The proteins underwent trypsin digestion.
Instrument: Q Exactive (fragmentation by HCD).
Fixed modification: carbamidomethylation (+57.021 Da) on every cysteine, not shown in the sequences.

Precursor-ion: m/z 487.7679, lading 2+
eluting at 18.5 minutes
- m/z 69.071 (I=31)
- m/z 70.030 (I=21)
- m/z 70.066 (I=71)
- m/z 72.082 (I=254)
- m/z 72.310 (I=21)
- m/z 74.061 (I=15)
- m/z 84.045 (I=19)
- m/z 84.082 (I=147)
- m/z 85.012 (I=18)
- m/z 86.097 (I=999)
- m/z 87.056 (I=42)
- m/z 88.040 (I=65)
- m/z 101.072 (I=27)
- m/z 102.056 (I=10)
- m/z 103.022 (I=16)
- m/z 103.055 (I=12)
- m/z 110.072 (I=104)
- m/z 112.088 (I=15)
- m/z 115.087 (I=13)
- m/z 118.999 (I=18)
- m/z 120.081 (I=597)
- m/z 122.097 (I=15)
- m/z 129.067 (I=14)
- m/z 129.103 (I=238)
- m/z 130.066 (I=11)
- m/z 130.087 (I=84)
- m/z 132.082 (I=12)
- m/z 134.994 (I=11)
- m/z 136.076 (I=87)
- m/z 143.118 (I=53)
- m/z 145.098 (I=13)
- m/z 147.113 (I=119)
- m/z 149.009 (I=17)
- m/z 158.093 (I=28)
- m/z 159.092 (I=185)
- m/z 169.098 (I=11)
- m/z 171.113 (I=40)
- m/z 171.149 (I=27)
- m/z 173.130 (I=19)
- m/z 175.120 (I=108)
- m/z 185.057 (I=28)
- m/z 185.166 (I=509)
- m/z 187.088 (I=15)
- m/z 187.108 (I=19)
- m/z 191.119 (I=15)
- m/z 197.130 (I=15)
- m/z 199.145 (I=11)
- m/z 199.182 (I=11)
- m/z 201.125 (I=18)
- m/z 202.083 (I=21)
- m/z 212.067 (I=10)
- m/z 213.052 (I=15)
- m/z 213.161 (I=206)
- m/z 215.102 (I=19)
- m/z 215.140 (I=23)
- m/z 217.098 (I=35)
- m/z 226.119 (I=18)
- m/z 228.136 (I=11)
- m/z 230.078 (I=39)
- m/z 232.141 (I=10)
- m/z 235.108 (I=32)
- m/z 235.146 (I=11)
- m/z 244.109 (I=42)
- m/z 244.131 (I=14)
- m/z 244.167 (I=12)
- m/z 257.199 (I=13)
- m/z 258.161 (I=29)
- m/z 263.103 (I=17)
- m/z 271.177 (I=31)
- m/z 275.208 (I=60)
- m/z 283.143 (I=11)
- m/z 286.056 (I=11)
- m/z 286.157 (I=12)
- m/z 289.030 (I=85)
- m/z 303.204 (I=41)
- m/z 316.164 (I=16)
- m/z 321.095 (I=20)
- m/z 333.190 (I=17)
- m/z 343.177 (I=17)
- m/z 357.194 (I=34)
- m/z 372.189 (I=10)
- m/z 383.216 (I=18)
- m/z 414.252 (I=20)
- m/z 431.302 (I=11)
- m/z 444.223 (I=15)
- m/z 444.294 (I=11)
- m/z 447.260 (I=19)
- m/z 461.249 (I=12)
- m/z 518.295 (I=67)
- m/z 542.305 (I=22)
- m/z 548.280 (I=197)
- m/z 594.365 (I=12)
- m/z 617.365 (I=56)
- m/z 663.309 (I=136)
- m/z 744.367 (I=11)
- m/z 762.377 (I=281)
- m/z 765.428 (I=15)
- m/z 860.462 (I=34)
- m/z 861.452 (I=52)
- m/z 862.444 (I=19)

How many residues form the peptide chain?
9 residues in total.

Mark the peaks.
immonium V (72.082) | immonium T (74.061) | immonium Q-NH3 (84.045) | immonium L/I (86.097) | immonium D (88.040) | immonium Q (101.072) | immonium R-NH3 (112.088) | y1-NH3 (158.093) | internal VV-CO (171.149) | y1 (175.120) | a2 (185.166) | internal VD-CO (187.108) | internal VV (199.145) | b2 (213.161) | internal VD (215.102) | y2 (232.141) | y3-NH3 (316.164) | y3 (333.190) | y4-NH3 (444.223) | y4 (461.249) | y5 (548.280) | y6 (663.309) | y7-H2O (744.367) | y7 (762.377) | y8 (861.452)

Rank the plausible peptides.
IVVDSQTGR
P(correct): 0.99

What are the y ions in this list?
y1, y2, y3, y4, y5, y6, y7 and y8.

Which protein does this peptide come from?
2',3'-cyclic-nucleotide 2'-phosphodiesterase (ymdB, Q1PV34, Kuenenia stuttgartiensis), residues 242 to 250.

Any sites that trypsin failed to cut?
No site was missed.

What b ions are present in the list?
b2.